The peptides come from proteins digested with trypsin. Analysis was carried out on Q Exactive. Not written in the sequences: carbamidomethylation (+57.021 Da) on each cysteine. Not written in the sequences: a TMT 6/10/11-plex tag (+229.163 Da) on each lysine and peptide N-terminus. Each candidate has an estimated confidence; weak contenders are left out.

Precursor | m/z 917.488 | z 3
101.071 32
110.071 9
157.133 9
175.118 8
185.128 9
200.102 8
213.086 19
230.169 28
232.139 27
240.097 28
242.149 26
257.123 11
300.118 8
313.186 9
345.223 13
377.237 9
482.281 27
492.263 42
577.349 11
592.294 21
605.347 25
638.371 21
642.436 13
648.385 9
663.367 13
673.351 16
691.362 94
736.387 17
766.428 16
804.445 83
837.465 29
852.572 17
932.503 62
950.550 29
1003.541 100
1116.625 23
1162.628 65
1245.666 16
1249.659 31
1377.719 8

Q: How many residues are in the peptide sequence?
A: A total of 23 residues.

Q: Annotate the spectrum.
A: 175.118 y1 +R, 232.139 y2 +G, 345.223 y3 +I, 482.281 y4 +H, 638.371 y6 +GV, 766.428 y7 +Q, 837.465 y8 +A, 950.550 y9 +I, 1162.628 y11 +PD, 1249.659 y12 +S, 1377.719 y13 +Q, 592.294 b3 +TCT, 691.362 b4 +V, 804.445 b5 +L, 932.503 b6 +Q, 1003.541 b7 +A, 1116.625 b8 +I, 1245.666 b9 +E, 673.351 b4-H2O, 663.367 a4, 157.133 internal-AI-CO, 185.128 internal-AI, 200.102 internal-QA, 213.086 internal-PD, 242.149 internal-LQ, 257.123 internal-QQ, 300.118 internal-SPD, 313.186 internal-LQA, 101.071 immonium Q, 110.071 immonium H, 230.169 whole tag

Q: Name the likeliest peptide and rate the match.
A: TCTVLQAIEQQSPDIAQGVHIGR
How sure: 99%